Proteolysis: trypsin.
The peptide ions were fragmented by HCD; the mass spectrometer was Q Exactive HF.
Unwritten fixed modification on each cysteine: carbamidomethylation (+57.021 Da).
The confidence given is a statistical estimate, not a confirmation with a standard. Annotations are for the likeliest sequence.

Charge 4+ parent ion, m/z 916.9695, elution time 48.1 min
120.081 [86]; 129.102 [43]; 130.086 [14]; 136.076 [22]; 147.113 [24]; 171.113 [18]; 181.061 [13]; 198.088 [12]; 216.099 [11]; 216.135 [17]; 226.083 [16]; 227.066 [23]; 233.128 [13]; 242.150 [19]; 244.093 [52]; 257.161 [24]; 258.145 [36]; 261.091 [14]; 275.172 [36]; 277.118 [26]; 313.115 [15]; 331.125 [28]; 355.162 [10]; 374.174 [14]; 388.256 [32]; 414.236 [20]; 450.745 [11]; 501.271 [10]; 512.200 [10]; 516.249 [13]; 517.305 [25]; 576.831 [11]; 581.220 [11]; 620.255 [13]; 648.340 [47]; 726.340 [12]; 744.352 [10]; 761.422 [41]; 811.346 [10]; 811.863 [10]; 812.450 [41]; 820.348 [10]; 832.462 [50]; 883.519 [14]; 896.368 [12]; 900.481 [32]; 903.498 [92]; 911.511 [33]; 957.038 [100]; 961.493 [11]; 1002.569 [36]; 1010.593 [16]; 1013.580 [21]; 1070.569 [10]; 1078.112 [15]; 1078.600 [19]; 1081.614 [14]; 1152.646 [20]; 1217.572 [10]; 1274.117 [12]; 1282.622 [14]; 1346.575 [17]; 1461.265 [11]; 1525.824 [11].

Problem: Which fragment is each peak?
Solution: 147.11 = y1 +K, 275.17 = y2 +Q, 388.26 = y3 +I, 648.34 = y5 +ME, 761.42 = y6 +L, 832.46 = y7 +A, 903.50 = y8 +A, 1002.57 = y9 +V, 957.04 = y17^2+, 1013.58 = y18^2+ +I, 1078.11 = y19^2+ +E, 1461.27 = y25^2+, 244.09 = b2 +QD, 331.13 = b3 +S, 744.35 = b7, 1282.62 = b22^2+, 129.10 = y1-H2O, 130.09 = y1-NH3, 257.16 = y2-H2O, 258.15 = y2-NH3, 226.08 = b2-H2O, 227.07 = b2-NH3, 313.12 = b3-H2O, 512.20 = b5-NH3, 726.34 = b7-H2O, 1346.58 = b12-NH3, 1274.12 = b22-NH3^2+, 216.10 = a2, 171.11 = internal-VA, 216.14 = internal-SK, 242.15 = internal-IQ, 261.09 = internal-ME, 277.12 = internal-EF, 374.17 = internal-LME, 414.24 = internal-PTSK, 620.26 = internal-PYTEE, 120.08 = F immonium, 136.08 = Y immonium

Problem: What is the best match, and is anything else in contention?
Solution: QDSPTSKPYTEEFEIPYRPALNVVAALMEIQK (99%)

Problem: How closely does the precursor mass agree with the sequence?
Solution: Against the calculated m/z of 916.9696, the error is -0.2 ppm.

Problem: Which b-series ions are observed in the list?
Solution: b2, b3, b7 and b22.

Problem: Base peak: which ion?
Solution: m/z: 957.038 | Ion: y17^2+ | Description: the last 17 residues (PYRPALNVVAALMEIQK), charge 2+